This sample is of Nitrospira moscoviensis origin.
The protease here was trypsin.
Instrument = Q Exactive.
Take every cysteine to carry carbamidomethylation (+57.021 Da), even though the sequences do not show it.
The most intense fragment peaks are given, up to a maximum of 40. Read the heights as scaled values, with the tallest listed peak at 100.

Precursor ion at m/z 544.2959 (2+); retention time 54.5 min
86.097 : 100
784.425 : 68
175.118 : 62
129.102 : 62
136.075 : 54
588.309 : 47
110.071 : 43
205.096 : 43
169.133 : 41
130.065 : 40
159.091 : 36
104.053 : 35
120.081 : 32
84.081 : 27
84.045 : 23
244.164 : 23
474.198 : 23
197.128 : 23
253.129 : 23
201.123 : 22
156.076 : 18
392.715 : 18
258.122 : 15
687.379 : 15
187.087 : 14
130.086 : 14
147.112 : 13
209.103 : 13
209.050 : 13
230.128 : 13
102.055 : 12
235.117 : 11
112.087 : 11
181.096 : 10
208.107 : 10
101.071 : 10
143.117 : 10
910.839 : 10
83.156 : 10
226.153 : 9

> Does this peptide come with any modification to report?
The answer is no.

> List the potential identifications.
1. FGVPVLQGDR, near certain

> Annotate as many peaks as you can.
175.118 = y1; 588.309 = y5; 687.379 = y6; 784.425 = y7; 392.715 = y7^2+; 205.096 = b2; 187.087 = b2-H2O; 84.045 = imm. Q-NH3; 86.097 = imm. L/I; 101.071 = imm. Q; 112.087 = imm. R-NH3; 120.081 = imm. F

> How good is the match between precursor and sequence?
The calculated m/z comes out at 544.2984, for an error of -4.5 ppm.

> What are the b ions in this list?
b2.

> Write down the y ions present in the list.
y1, y5, y6 and y7.

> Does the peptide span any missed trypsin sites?
Missed cleavages: none.